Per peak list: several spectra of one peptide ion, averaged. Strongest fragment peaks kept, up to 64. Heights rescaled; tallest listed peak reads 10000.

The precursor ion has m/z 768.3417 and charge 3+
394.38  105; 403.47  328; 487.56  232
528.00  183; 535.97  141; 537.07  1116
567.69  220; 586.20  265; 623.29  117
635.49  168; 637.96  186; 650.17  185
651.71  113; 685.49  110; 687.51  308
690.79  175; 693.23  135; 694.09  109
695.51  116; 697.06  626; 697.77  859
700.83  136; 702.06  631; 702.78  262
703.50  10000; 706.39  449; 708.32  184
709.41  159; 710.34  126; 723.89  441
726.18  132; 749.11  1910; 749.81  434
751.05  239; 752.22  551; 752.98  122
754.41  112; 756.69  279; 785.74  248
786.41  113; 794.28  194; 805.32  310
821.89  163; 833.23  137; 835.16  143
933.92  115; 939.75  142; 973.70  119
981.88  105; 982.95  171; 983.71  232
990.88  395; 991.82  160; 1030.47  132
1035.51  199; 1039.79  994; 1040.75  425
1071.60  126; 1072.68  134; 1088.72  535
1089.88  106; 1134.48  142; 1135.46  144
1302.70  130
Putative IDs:
1) [+28.0313]-VLSHAVS[+79.9663]ESDVS[+79.9663]VHSTFASR (prob. 70%)
2) [+28.0313]-VLSHAVSES[+79.9663]DVS[+79.9663]VHSTFASR (prob. 10%)
3) [+28.0313]-VLSHAVS[+79.9663]ESDVSVHSTFAS[+79.9663]R (prob. 5%)
Same sequence; the site is what is uncertain.
Protein: Glutamate decarboxylase 1 (GAD1, Q42521)
Position in protein: 2-21
Taxon: Arabidopsis thaliana
Fragment ions for the first candidate:
394.38  105 <unassigned>; 403.47  328 <y7++>; 487.56  232 <y9-H3PO4++>
528.00  183 <unassigned>; 535.97  141 <unassigned>; 537.07  1116 <y10-H3PO4++>
567.69  220 <unassigned>; 586.20  265 <unassigned>; 623.29  117 <unassigned>
635.49  168 <unassigned>; 637.96  186 <unassigned>; 650.17  185 <unassigned>
651.71  113 <unassigned>; 685.49  110 <unassigned>; 687.51  308 <unassigned>
690.79  175 <unassigned>; 693.23  135 <unassigned>; 694.09  109 <unassigned>
695.51  116 <unassigned>; 697.06  626 <unassigned>; 697.77  859 <unassigned>
700.83  136 <unassigned>; 702.06  631 <unassigned>; 702.78  262 <unassigned>
703.50  10000 <unassigned>; 706.39  449 <unassigned>; 708.32  184 <unassigned>
709.41  159 <unassigned>; 710.34  126 <unassigned>; 723.89  441 <unassigned>
726.18  132 <unassigned>; 749.11  1910 <unassigned>; 749.81  434 <b13++>
751.05  239 <unassigned>; 752.22  551 <unassigned>; 752.98  122 <unassigned>
754.41  112 <unassigned>; 756.69  279 <unassigned>; 785.74  248 <y14-H3PO4++>
786.41  113 <unassigned>; 794.28  194 <unassigned>; 805.32  310 <y7>
821.89  163 <unassigned>; 833.23  137 <unassigned>; 835.16  143 <unassigned>
933.92  115 <unassigned>; 939.75  142 <unassigned>; 973.70  119 <unassigned>
981.88  105 <unassigned>; 982.95  171 <unassigned>; 983.71  232 <unassigned>
990.88  395 <unassigned>; 991.82  160 <unassigned>; 1030.47  132 <unassigned>
1035.51  199 <unassigned>; 1039.79  994 <y19-H3PO4++>; 1040.75  425 <unassigned>
1071.60  126 <unassigned>; 1072.68  134 <unassigned>; 1088.72  535 <y19++>
1089.88  106 <unassigned>; 1134.48  142 <unassigned>; 1135.46  144 <unassigned>
1302.70  130 <unassigned>

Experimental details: Origin (species): Arabidopsis thaliana. The fragmentation method was CID. Fragment tolerance: 0.5 m/z.